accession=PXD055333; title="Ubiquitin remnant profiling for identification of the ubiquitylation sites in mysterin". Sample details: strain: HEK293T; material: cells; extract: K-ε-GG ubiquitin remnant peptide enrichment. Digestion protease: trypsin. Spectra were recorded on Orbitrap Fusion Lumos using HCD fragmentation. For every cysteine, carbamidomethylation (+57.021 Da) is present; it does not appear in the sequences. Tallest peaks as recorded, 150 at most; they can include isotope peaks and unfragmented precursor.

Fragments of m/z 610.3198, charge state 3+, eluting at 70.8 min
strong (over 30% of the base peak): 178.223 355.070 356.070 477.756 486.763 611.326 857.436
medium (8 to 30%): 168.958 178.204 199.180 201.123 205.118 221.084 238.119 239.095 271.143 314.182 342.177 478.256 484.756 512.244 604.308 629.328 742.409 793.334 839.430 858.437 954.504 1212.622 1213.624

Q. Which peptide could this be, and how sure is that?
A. AK(gg)TVDLDPGTLYVHSV (very high, 99%)

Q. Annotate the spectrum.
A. 201.12 internal TV, 205.12 y2, 314.18 b2, 342.18 y3, 486.76 y9++, 604.31 y5, 629.33 b5, 742.41 b6, 839.43 b7-H2O, 857.44 b7, 858.44 b7 isotope